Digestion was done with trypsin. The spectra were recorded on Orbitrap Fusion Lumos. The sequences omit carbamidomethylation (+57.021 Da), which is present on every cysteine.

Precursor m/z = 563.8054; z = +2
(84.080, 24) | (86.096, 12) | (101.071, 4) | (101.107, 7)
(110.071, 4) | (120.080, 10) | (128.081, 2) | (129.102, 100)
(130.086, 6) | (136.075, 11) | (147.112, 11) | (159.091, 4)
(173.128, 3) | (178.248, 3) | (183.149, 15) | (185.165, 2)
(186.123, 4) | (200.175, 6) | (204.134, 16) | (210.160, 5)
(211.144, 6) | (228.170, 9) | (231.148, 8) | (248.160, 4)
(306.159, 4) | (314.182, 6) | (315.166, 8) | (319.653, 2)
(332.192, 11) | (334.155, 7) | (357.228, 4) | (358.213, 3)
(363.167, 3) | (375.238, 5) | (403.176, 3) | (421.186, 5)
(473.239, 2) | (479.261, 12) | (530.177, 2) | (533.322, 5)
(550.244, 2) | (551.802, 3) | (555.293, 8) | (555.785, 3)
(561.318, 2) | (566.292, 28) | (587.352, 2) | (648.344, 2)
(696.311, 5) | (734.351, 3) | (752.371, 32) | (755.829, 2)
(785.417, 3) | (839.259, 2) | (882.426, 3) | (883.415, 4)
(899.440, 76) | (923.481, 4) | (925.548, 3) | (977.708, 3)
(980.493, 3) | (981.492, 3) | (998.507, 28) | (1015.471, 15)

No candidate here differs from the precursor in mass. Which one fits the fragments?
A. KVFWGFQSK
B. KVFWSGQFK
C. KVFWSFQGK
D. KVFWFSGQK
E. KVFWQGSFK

Best fit: C

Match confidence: near certain, 99%
Identified fragments:
- y(1)-H2O, 129.102
- y(7), 899.440
- y(6), 752.371
- y(8), 998.507
- y(5), 566.292
- K-NH3 immonium, 84.080
- y(2), 204.134
- y(4), 479.261
- y(3), 332.192
- y(1), 147.112
- F immonium, 120.080
- b(2), 228.170
- y(3)-NH3, 315.166
- precursor-NH3++, 555.293
- int(FW), 334.155
- a(1), 101.107
- y(1)-NH3, 130.086
- a(2), 200.175
- y(3)-H2O, 314.182
- b(2)-NH3, 211.144
- b(2)-H2O, 210.160
- int(FWS), 421.186
- b(3), 375.238
- a(4), 533.322
- W immonium, 159.091
- int(FW-CO), 306.159
- Q immonium, 101.071
- b(3)-H2O, 357.228
- y(2)-H2O, 186.123
- b(7), 923.481
- int(FWS-H2O), 403.176
- int(SFQ), 363.167
- b(3)-NH3, 358.213
- b(8) 13C, 981.492
- b(8), 980.493
- b(5), 648.344
- b(4), 561.318